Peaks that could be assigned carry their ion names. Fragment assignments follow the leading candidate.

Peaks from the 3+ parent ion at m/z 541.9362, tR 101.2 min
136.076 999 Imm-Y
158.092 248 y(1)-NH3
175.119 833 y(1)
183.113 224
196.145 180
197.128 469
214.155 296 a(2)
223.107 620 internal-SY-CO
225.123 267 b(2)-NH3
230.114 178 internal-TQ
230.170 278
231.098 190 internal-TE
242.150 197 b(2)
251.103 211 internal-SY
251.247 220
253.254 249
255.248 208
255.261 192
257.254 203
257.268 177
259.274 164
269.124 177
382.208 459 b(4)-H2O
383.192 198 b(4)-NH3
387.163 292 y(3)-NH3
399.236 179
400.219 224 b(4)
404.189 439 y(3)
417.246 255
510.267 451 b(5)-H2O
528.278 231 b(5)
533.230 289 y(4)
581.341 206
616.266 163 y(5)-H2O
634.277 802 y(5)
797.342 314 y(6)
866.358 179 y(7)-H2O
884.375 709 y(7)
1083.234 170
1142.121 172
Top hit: QLGTQVLSYTENDR
Match confidence: 99%
Elemental formula: C68H110N20O26; Calculated mass: 1622.7900 Da; Bonds covered: 9 of 13; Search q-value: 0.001; From protein: Uncharacterized protein (MGAL_10B060635, A0A8B6GB76); Residues: 189-202; Species: Mytilus galloprovincialis; Neutral mass: 1622.787 Da; Order taken from the database: Q1-L2, G3-T4, V6-L7, N12-D13

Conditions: Sample: Mytilus galloprovincialis. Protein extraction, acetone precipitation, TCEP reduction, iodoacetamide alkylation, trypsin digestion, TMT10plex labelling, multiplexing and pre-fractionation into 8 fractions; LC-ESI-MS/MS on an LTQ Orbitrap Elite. Proteolysis: trypsin. Instrument of acquisition: LTQ Orbitrap Elite.